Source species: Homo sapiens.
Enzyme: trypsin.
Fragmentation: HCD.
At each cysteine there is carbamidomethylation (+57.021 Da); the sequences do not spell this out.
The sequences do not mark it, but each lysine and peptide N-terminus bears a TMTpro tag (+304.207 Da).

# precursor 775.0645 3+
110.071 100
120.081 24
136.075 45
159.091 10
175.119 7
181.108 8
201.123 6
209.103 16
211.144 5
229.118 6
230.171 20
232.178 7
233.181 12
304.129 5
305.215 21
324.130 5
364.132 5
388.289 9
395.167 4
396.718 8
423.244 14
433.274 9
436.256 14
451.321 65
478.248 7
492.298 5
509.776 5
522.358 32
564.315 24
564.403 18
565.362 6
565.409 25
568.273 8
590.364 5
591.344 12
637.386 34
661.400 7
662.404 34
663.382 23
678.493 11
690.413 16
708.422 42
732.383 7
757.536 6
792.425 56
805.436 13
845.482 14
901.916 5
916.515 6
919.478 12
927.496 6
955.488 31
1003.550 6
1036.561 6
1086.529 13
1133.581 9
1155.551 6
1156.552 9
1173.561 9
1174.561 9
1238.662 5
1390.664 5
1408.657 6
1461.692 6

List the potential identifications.
MQVEYMSFSAHADAK - very high

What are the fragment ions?
451.32	y1
522.36	y2
637.39	y3
708.42	y4
845.48	y5
423.24	y5++
916.52	y6
1003.55	y7
436.26	b1
564.32	b2
663.38	b3
792.43	b4
955.49	b5
1086.53	b6
1173.56	b7
690.41	y4-H2O
1155.55	b7-H2O
927.50	a5
181.11	AH-CO internal
201.12	VE-CO internal
209.10	AH internal
229.12	VE internal
324.13	HAD internal
395.17	AHAD internal
110.07	H immonium
120.08	F immonium
136.08	Y immonium
305.22	cleaved tag
1156.55	b7-H2O M+1
1174.56	b7 M+1

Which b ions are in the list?
b1, b2, b3, b4, b5, b6 and b7.